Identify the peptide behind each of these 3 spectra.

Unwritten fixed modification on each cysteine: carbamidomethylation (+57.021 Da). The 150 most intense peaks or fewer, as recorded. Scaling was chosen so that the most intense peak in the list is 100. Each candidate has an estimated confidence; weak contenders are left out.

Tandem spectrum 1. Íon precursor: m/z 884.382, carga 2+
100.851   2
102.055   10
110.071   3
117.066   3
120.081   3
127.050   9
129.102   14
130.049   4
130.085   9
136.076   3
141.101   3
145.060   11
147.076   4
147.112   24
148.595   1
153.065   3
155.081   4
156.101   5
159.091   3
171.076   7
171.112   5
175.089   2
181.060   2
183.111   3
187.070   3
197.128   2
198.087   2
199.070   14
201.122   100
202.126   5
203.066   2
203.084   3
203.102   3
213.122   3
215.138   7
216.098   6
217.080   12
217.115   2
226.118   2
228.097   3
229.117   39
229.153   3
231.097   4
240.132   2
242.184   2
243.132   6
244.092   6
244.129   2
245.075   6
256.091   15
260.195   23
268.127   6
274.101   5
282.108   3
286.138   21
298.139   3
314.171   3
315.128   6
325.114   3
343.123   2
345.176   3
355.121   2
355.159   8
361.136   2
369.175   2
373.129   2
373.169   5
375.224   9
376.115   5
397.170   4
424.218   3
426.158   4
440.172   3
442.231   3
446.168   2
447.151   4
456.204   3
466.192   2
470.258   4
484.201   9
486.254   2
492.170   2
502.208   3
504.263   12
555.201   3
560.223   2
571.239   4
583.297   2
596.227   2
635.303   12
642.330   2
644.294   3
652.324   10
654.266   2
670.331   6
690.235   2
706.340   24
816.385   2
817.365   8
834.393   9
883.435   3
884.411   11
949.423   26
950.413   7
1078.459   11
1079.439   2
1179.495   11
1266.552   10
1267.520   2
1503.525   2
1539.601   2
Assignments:
147.112	y1+ +K
260.195	y2+ +I
375.224	y3+ +D
504.263	y4+ +E
635.303	y5+ +M
706.340	y6+ +A
834.393	y7+ +Q
949.423	y8+ +D
1078.459	y9+ +E
1266.552	y11+ +ST
229.117	b2+ +DI
286.138	b3+ +G
373.169	b4+ +S
502.208	b5+ +E
129.102	y1-H2O+
130.085	y1-NH3+
242.184	y2-H2O+
486.254	y4-H2O+
816.385	y7-H2O+
817.365	y7-NH3+
268.127	b3-H2O+
355.159	b4-H2O+
484.201	b5-H2O+
201.122	a2+
345.176	a4+
117.066	int. GS-CO
127.050	int. GS-H2O
145.060	int. GS
171.112	int. IG
175.089	int. AM-CO
199.070	int. SE-H2O
203.084	int. AM
203.102	int. TE-CO
216.098	int. DQ-CO
217.080	int. SE
231.097	int. TE
244.092	int. DQ
245.075	int. ED
256.091	int. GSE-H2O
274.101	int. GSE
315.128	int. DQA
361.136	int. GSES
376.115	int. MED
446.168	int. DQAM
447.151	int. AMED
102.055	E immonium
202.126	a2+ isotope
Possible peptides:
  DIGSESTEDQAMEDIK (confident)

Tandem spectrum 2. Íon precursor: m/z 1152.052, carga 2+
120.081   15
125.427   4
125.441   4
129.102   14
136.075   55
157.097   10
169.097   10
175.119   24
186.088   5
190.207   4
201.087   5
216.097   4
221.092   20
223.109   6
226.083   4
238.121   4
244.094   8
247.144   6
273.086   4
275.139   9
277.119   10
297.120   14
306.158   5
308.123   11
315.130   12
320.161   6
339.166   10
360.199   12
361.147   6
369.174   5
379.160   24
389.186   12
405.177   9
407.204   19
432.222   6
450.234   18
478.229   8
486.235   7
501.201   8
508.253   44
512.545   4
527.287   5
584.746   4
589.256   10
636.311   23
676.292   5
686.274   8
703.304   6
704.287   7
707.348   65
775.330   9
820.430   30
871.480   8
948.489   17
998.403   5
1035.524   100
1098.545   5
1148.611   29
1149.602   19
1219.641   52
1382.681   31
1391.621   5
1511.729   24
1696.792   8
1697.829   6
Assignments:
175.119	y1+ +R
306.158	y2+ +M
407.204	y3+ +T
508.253	y4+ +T
636.311	y5+ +Q
707.348	y6+ +A
820.430	y7+ +L
948.489	y8+ +Q
1035.524	y9+ +S
1148.611	y10+ +I
1219.641	y11+ +A
379.160	b4+
478.229	b5+ +V
361.147	b4-H2O+
589.256	b6-H2O+
704.287	b7-H2O+
775.330	b8-H2O+
450.234	a5+
129.102	int. GV-CO
157.097	int. GV
216.097	int. SQ
221.092	int. YG
308.123	int. SYG
315.130	int. DAQ
320.161	int. YGV
136.075	Y immonium
Possible peptides:
  ASYGVEDAQYAISQLAQTTMR (confident)

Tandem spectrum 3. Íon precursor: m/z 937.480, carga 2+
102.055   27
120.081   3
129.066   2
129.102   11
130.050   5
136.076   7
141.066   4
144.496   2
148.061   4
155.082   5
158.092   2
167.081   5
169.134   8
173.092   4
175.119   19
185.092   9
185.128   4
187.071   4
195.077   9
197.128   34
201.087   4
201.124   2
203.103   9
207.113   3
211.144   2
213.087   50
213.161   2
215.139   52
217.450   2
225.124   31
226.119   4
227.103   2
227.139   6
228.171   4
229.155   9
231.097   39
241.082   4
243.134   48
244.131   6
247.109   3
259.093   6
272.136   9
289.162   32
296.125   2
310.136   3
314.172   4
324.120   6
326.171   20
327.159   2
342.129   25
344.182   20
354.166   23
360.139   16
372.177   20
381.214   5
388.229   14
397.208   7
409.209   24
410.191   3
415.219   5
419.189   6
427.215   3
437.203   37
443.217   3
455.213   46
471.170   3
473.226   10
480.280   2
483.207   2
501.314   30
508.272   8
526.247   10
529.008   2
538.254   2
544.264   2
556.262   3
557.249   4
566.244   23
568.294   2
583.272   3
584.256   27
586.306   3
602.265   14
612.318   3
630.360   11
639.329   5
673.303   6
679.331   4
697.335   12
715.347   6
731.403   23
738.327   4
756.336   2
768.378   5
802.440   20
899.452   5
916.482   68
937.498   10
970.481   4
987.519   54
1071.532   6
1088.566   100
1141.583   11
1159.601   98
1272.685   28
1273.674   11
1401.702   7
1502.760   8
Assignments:
1159.601	y11+
243.134	b2+ +LE
344.182	b3+ +T
473.226	b4+ +E
586.306	b5+ +L
715.347	b6+ +E
970.481	b9+ +TPG
129.102	y1-H2O+
1141.583	y11-H2O+
225.124	b2-H2O+
326.171	b3-H2O+
455.213	b4-H2O+
568.294	b5-H2O+
697.335	b6-H2O+
215.139	a2+
342.129	int. ETE-H2O
354.166	int. ELE-H2O
360.139	int. ETE
372.177	int. ELE
102.055	E immonium
Possible peptides:
  LETELETPGCLSVNAIK (fairly confident)

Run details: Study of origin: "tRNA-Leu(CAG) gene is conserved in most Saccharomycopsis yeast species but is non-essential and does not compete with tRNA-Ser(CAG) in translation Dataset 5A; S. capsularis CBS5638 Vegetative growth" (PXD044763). Taxonomy: Saccharomycopsis capsularis. The peptides result from digestion with trypsin. Data acquired on Q Exactive. Fragments with a clear isotope pattern were recalculated as singly charged ions.